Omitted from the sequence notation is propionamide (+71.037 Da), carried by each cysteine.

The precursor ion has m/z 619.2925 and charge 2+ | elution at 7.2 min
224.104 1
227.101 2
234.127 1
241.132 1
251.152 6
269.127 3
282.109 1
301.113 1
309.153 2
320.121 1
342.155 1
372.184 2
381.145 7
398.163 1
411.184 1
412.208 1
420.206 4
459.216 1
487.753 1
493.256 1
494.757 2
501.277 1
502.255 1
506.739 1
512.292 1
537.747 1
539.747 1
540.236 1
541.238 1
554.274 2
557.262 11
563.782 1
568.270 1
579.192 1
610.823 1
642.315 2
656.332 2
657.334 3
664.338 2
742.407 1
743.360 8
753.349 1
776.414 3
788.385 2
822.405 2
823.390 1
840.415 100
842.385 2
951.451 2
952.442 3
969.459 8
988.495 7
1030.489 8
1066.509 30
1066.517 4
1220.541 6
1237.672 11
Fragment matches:
420.206 → y3
557.262 → y4
656.332 → y5
743.360 → y6
372.184 → y6^2+
840.415 → y7
969.459 → y8
1066.509 → y9
269.127 → b3
398.163 → b4
540.236 → y4-17
822.405 → y7-18
823.390 → y7-17
951.451 → y8-18
952.442 → y8-17
381.145 → b4-17
241.132 → a3
227.101 → int PE
411.184 → int VHC
Suggested sequence: GNPEPSVHCAR (confident)
Formula: C50H80N18O17S; Intensity explained: 68%; Backbone bonds with an ion: 7 of 10; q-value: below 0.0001; From protein: Intercellular adhesion molecule 5 (ICAM5, Q9UMF0); Residues: 435-445; Taxon: Homo sapiens; Order taken from the database: G1-N2, C9-R11

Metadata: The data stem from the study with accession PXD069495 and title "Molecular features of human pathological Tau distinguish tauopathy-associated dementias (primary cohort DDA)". The sample originates from Homo sapiens. Digested with trypsin. The instrument was timsTOF Pro.